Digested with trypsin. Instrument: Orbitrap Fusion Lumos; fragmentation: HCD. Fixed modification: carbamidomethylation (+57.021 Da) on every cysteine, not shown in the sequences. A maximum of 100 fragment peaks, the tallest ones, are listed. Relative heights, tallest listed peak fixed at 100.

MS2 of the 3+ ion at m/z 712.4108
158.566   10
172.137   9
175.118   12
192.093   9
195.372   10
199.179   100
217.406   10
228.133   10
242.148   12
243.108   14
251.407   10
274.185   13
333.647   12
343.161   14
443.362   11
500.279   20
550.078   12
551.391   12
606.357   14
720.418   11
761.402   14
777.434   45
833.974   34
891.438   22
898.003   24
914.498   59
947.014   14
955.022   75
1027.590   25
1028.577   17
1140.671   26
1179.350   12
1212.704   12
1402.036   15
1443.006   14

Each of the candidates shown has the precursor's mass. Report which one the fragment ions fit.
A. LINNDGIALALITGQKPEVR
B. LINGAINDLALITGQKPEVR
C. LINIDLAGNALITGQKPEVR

It's B: LINGAINDLALITGQKPEVR. Matching the b and y ions to the spectrum gives 9 for A, 12 for B and 9 for C.

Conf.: 99%
Ion assignments: a2 (199.179); y18++ (955.022); y8 (914.498); y14++ (777.434); y15++ (833.974); y10 (1140.671); y9 (1027.590); y17++ (898.003); y4 (500.279); int NGA (243.108); y11++ (606.357); int IND (343.161); y2 (274.185); int GAI (242.148); y1 (175.118); y13++ (720.418); int IN (228.133)